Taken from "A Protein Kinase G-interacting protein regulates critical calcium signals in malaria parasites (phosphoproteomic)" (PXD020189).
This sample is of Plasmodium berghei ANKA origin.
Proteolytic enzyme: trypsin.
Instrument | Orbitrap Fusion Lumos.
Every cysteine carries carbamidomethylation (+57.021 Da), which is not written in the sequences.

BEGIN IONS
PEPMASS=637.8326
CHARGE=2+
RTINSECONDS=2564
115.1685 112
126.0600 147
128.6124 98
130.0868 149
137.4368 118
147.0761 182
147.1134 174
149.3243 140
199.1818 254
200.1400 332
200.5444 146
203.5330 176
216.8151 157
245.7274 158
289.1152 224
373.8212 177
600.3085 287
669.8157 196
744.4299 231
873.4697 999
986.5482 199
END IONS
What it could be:
1. SSNIEEQIQVK	very likely
Mods: none
Molecular formula: C53H91N15O21
Mass error: -0.6 ppm
Share of listed intensity explained: 46%
Backbone bonds with an ion: 4 of 10
Protein's organism: Plasmodium berghei
Order not fixed by the main ion series: S1-N3, E6-V10
Peak annotations:
- 873.4697: y(7)
- 744.4299: y(6)
- 289.1152: b(3)
- 986.5482: y(8)
- 147.0761: a(2)
- 147.1134: y(1)
- 130.0868: y(1)-NH3